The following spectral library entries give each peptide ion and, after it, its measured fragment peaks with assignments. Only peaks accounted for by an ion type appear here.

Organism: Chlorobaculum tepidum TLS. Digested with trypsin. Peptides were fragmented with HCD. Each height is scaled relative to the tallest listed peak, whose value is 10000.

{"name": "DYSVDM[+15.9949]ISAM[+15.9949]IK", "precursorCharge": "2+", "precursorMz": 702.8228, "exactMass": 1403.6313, "mz_array": [1126.547, 1062.549, 1039.514, 975.518, 940.448, 876.449, 825.422, 761.423, 678.386, 614.388, 580.229, 565.302, 501.304, 478.270, 449.171, 447.188, 419.195, 414.271, 407.233, 376.155, 366.130, 362.138, 348.119, 343.234, 332.162, 306.112, 302.135, 284.125, 279.098, 263.070, 261.126, 261.086, 260.197, 251.103, 233.132, 219.080, 187.108], "intensity_array": [1024, 1783, 844, 971, 3262, 5068, 1099, 1450, 1802, 770, 225, 3889, 1538, 942, 457, 764, 605, 605, 1276, 461, 2285, 439, 4683, 391, 293, 428, 930, 247, 3364, 1198, 334, 297, 671, 10000, 433, 343, 654], "ion": ["y10", "y10-CH4SO", "y9", "y9-CH4SO", "y8", "y8-CH4SO", "y7", "y7-CH4SO", "y6", "y6-CH4SO", "b5", "y5", "y5-CH4SO", "y4", "int SVDM[+15.9949]", "b4-H2O", "int M[+15.9949]ISA", "y4-CH4SO", "y3", "int DM[+15.9949]I", "b3", "int VDM[+15.9949]", "b3-H2O", "y3-CH4SO", "int AM[+15.9949]I", "int SAM[+15.9949]", "int SVD", "int SVD-H2O", "b2", "int DM[+15.9949]", "int M[+15.9949]I", "b2-H2O", "y2", "a2", "int M[+15.9949]I-CO", "int AM[+15.9949]", "int SV"]}
Assignment confidence: 0.99

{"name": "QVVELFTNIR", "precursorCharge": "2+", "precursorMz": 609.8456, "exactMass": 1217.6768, "mz_array": [991.557, 892.488, 763.445, 650.363, 601.341, 600.839, 503.295, 310.177, 228.134, 210.124, 200.139], "intensity_array": [10000, 7303, 5146, 5345, 1813, 1789, 2719, 1361, 6073, 2356, 6956], "ion": ["y8", "y7", "y6", "y5", "precursor-H2O 2+ isotope", "precursor-H2O 2+", "y4", "b3-NH3", "b2", "b2-H2O", "a2"]}
Assignment confidence: 0.99

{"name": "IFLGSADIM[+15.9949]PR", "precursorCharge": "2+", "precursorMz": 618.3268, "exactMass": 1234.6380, "mz_array": [1122.561, 1058.563, 975.492, 911.494, 862.409, 844.398, 805.389, 798.411, 741.390, 718.354, 654.361, 647.319, 583.320, 532.290, 468.293, 419.206, 272.172, 261.160, 255.145, 233.165], "intensity_array": [669, 688, 5317, 6528, 7852, 1013, 1970, 5703, 1226, 1658, 519, 1222, 784, 2219, 1471, 673, 828, 6279, 605, 10000], "ion": ["y10", "y10-CH4SO", "y9", "y9-CH4SO", "y8", "y8-H2O", "y7", "y8-CH4SO", "y7-CH4SO", "y6", "y6-CH4SO", "y5", "y5-CH4SO", "y4", "y4-CH4SO", "y3", "y2", "b2", "y2-NH3", "a2"]}
Assignment confidence: 0.99

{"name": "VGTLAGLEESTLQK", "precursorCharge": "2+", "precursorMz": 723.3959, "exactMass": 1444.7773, "mz_array": [1346.720, 1188.645, 1075.562, 1057.549, 1004.525, 987.502, 986.513, 947.503, 834.420, 816.408, 705.377, 636.344, 594.361, 576.336, 489.303, 481.277, 424.256, 388.256, 371.229, 353.218, 343.234, 343.198, 325.187, 286.176, 275.172, 272.161, 268.166, 259.093, 258.145, 257.161, 254.150, 242.150, 240.134, 230.150, 215.139, 197.129, 187.144, 185.128], "intensity_array": [445, 1434, 8857, 380, 10000, 495, 632, 1361, 3918, 635, 1869, 377, 362, 1926, 1362, 599, 926, 1306, 379, 1110, 924, 1921, 989, 320, 1191, 1182, 486, 435, 5552, 766, 2152, 1091, 3438, 321, 1015, 541, 1941, 601], "ion": ["y13", "y11", "y10", "y10-H2O", "y9", "y9-NH3", "y9-H2O", "y8", "y7", "y7-H2O", "y6", "y12-H2O 2+", "b7-H2O", "y5", "y4", "b6-H2O", "b5-H2O", "y3", "b4", "b4-H2O", "a4", "int TLQ", "int TLQ-H2O", "int TLA", "y2", "int GTL", "int TLA-H2O", "int EE", "b3", "y2-H2O", "int GTL-H2O", "int LQ", "b3-H2O", "a3", "int TL", "int TL-H2O", "int TL-CO", "int LA"]}
Assignment confidence: 0.99

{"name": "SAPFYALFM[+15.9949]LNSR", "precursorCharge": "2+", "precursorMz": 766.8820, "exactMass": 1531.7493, "mz_array": [1310.697, 1278.641, 1277.639, 1213.636, 1130.568, 1066.568, 967.504, 903.505, 896.467, 832.470, 783.384, 719.383, 636.314, 572.314, 489.279, 479.229, 408.193, 376.194, 256.130], "intensity_array": [1246, 2014, 1544, 2853, 6134, 10000, 5679, 8988, 3866, 5070, 5624, 7109, 1793, 3074, 1388, 3914, 4790, 1436, 1449], "ion": ["y11-CH4SO", "y10 isotope", "y10", "y10-CH4SO", "y9", "y9-CH4SO", "y8", "y8-CH4SO", "y7", "y7-CH4SO", "y6", "y6-CH4SO", "y5", "y5-CH4SO", "y4", "int APFY", "int PFY", "y3", "b3"]}
Assignment confidence: 0.99